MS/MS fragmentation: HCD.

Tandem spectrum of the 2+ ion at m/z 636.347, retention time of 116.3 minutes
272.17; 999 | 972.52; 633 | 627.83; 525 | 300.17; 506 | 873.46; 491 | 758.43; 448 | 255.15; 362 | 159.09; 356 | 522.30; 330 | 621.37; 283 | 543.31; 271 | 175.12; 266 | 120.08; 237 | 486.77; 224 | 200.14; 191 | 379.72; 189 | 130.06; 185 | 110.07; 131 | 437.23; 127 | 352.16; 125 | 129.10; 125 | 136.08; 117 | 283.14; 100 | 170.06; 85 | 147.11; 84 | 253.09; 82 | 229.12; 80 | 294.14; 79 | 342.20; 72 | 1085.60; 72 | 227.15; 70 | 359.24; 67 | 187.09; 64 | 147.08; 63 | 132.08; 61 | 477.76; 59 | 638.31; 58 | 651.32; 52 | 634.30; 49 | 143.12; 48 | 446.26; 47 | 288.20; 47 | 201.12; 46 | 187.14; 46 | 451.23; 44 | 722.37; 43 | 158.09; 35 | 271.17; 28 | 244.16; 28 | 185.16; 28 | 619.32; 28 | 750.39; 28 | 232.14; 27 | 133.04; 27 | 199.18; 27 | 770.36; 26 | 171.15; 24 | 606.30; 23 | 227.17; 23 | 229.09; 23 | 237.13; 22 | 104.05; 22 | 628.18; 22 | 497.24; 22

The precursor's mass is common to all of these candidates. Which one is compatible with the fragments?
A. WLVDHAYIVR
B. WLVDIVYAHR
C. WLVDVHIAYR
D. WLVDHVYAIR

WLVDHVYAIR, labeled D. Matching the b and y ions to the spectrum gives 13 for A, 10 for B, 12 for C and 16 for D.

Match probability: 99%
Peak assignments: 175.12: y1 +R, 288.20: y2 +I, 359.24: y3 +A, 522.30: y4 +Y, 621.37: y5 +V, 758.43: y6 +H, 379.72: y6^2, 873.46: y7 +D, 437.23: y7^2, 972.52: y8 +V, 486.77: y8^2, 1085.60: y9 +L, 543.31: y9^2, 300.17: b2 +WL, 651.32: b5 +VDH, 750.39: b6 +V, 158.09: y1-NH3, 271.17: y2-NH3, 477.76: y8-H2O^2, 272.17: a2, 627.83: prec-NH3^2, 237.13: HV internal, 253.09: DH internal, 352.16: VDH internal, 451.23: VDHV internal, 110.07: imm H, 136.08: imm Y, 159.09: imm W